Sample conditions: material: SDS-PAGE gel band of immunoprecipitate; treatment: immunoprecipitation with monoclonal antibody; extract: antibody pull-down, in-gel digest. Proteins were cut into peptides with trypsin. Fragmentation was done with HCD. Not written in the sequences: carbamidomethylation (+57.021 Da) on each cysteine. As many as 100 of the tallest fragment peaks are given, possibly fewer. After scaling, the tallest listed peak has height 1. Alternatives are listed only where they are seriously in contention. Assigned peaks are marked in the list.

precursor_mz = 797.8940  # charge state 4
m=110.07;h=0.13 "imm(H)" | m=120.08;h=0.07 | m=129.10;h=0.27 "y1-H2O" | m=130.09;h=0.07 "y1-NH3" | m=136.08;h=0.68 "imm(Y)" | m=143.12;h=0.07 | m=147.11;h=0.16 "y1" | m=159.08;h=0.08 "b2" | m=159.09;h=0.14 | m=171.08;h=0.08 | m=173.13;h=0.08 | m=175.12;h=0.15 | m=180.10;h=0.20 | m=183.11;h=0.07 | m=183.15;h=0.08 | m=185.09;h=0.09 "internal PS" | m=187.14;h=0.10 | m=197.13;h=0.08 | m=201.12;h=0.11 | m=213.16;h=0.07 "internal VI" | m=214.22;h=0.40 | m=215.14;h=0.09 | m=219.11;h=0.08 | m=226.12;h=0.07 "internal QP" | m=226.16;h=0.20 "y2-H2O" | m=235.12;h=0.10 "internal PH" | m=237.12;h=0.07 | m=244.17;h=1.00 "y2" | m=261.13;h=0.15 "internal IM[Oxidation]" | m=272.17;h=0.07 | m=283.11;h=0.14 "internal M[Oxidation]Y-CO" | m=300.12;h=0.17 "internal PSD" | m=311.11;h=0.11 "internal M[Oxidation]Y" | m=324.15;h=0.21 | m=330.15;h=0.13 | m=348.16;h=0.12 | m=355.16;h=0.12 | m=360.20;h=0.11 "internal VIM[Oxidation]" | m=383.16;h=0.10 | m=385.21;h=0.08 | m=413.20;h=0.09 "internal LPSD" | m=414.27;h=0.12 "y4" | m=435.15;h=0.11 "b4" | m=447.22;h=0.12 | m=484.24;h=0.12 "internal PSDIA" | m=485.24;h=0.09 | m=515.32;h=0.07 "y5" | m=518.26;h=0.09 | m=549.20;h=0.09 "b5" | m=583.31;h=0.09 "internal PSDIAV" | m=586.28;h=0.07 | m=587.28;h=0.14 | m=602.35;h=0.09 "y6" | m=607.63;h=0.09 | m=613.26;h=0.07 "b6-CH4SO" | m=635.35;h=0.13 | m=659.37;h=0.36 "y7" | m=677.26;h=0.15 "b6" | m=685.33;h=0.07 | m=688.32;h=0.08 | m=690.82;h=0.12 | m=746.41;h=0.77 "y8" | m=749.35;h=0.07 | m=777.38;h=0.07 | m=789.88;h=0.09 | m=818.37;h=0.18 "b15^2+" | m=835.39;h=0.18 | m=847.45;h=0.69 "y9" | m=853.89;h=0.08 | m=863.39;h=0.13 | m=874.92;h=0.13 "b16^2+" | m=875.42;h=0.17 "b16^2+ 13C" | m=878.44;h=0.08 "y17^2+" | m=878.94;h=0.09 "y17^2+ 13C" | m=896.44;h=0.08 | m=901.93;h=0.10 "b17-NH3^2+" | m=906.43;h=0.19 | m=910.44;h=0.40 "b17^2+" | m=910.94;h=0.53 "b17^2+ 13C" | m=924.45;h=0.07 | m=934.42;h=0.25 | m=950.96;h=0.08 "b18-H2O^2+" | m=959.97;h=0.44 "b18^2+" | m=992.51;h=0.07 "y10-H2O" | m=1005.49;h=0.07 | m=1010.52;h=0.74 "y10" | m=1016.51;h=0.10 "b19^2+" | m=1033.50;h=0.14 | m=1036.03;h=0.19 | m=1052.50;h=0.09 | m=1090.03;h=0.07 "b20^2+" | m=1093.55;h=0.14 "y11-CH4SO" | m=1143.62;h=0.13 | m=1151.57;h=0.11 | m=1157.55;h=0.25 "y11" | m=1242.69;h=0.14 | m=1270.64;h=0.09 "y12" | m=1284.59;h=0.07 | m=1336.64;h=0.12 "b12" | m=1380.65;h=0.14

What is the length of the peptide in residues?
Its length is 30 residues.

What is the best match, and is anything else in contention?
ASM[Oxidation]ENQPHSKPLPSDIAVIM[Oxidation]YTSGSTGLPK (prob. 99%)

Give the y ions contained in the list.
y1, y2, y4, y5, y6, y7, y8, y9, y10, y11, y12 and y17.

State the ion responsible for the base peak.
The identity of the m/z 244.17 peak is y2: the last 2 residues (PK), charge 1+.

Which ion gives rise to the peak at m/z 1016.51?
m/z 1016.51 is labelled b19^2+, which refers to the first 19 residues (ASMENQPHSKPLPSDIAVI), charge 2+.

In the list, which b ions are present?
b2, b4, b5, b6, b12, b15, b16, b17, b18, b19 and b20.